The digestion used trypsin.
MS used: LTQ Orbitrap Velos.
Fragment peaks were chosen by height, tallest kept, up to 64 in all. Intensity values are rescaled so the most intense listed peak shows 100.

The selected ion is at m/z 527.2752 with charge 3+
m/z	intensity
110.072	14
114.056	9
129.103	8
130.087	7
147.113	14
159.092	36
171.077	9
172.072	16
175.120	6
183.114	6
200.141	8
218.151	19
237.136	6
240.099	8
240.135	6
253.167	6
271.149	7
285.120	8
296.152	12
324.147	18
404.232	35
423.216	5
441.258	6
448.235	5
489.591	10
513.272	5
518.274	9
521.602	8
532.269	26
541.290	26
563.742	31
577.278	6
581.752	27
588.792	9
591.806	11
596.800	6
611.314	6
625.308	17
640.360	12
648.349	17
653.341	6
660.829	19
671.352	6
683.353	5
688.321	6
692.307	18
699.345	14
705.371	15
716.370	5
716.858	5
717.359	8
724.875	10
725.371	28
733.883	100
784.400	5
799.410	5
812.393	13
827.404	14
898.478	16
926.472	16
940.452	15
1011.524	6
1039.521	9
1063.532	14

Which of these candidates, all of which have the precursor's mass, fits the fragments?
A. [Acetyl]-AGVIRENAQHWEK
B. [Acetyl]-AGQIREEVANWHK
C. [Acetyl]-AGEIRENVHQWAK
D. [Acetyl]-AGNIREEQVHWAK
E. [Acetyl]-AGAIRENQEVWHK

Select D ([Acetyl]-AGNIREEQVHWAK).

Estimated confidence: 0.99
Annotated peaks: [(110.072, "H immonium"), (114.056, "b1"), (129.103, "y1-H2O"), (130.087, "y1-NH3"), (147.113, "y1"), (159.092, "W immonium"), (171.077, "b2"), (172.072, "internal GN"), (200.141, "y2-H2O"), (218.151, "y2"), (237.136, "internal VH"), (271.149, "y4++"), (285.120, "b3"), (296.152, "internal HW-CO"), (324.147, "internal HW"), (404.232, "y3"), (423.216, "internal VHW"), (441.258, "internal GNIR"), (489.591, "y12+++"), (521.602, "precursor-NH3+++"), (541.290, "y4"), (588.792, "b10++"), (591.806, "y9++"), (640.360, "y5"), (648.349, "y10++"), (683.353, "b6"), (705.371, "y11++"), (717.359, "b12++"), (724.875, "y12-H2O++"), (725.371, "y12-NH3++"), (733.883, "y12++"), (784.400, "a7"), (812.393, "b7"), (940.452, "b8"), (1011.524, "a9"), (1039.521, "b9")]